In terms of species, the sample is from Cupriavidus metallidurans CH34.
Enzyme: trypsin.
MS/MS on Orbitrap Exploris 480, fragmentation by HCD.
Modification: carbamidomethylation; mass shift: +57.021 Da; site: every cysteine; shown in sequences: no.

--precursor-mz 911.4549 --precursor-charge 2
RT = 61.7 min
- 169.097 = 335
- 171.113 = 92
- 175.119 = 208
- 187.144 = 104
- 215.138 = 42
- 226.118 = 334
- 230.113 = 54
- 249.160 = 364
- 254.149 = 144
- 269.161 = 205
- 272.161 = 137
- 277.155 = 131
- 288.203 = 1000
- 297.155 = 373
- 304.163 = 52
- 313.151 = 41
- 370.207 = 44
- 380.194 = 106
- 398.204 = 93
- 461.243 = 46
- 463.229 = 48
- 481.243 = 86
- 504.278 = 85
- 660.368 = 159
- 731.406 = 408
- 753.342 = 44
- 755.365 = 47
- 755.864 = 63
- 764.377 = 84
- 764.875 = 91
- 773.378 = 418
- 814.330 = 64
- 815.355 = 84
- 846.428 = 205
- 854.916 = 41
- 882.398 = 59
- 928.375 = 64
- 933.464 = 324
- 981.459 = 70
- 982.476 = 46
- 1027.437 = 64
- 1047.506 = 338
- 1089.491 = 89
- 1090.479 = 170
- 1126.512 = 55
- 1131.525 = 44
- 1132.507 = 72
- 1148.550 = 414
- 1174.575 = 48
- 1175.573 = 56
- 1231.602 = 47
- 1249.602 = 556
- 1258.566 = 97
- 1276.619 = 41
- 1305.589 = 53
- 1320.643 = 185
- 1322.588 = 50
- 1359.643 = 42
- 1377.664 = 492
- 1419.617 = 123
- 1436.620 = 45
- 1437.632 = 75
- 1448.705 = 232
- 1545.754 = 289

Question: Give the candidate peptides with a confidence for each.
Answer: LYPAGATTNSDAGVTDIR
Conf.: secure

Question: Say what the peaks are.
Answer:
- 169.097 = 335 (int. PA)
- 171.113 = 92 (unknown)
- 175.119 = 208 (y1+)
- 187.144 = 104 (unknown)
- 215.138 = 42 (unknown)
- 226.118 = 334 (int. PAG)
- 230.113 = 54 (int. GAT)
- 249.160 = 364 (a2+)
- 254.149 = 144 (unknown)
- 269.161 = 205 (unknown)
- 272.161 = 137 (unknown)
- 277.155 = 131 (b2+)
- 288.203 = 1000 (y2+)
- 297.155 = 373 (int. PAGA)
- 304.163 = 52 (unknown)
- 313.151 = 41 (unknown)
- 370.207 = 44 (unknown)
- 380.194 = 106 (unknown)
- 398.204 = 93 (int. PAGAT)
- 461.243 = 46 (unknown)
- 463.229 = 48 (unknown)
- 481.243 = 86 (unknown)
- 504.278 = 85 (y4+)
- 660.368 = 159 (y6+)
- 731.406 = 408 (y7+)
- 753.342 = 44 (unknown)
- 755.365 = 47 (unknown)
- 755.864 = 63 (unknown)
- 764.377 = 84 (y16-H2O++)
- 764.875 = 91 (y16-NH3++)
- 773.378 = 418 (y16++)
- 814.330 = 64 (unknown)
- 815.355 = 84 (unknown)
- 846.428 = 205 (y8+)
- 854.916 = 41 (y17++)
- 882.398 = 59 (unknown)
- 928.375 = 64 (unknown)
- 933.464 = 324 (y9+)
- 981.459 = 70 (unknown)
- 982.476 = 46 (unknown)
- 1027.437 = 64 (unknown)
- 1047.506 = 338 (y10+)
- 1089.491 = 89 (unknown)
- 1090.479 = 170 (unknown)
- 1126.512 = 55 (unknown)
- 1131.525 = 44 (y11-NH3+)
- 1132.507 = 72 (unknown)
- 1148.550 = 414 (y11+)
- 1174.575 = 48 (unknown)
- 1175.573 = 56 (unknown)
- 1231.602 = 47 (y12-H2O+)
- 1249.602 = 556 (y12+)
- 1258.566 = 97 (unknown)
- 1276.619 = 41 (unknown)
- 1305.589 = 53 (unknown)
- 1320.643 = 185 (y13+)
- 1322.588 = 50 (unknown)
- 1359.643 = 42 (y14-H2O+)
- 1377.664 = 492 (y14+)
- 1419.617 = 123 (unknown)
- 1436.620 = 45 (unknown)
- 1437.632 = 75 (unknown)
- 1448.705 = 232 (y15+)
- 1545.754 = 289 (y16+)

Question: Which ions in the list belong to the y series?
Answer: y1, y2, y4, y6, y7, y8, y9, y10, y11, y12, y13, y14, y15, y16 and y17.

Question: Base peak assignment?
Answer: m/z 288.203 is identified as y2+, representing the last 2 residues (IR), charge 1+.

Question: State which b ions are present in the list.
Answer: b2.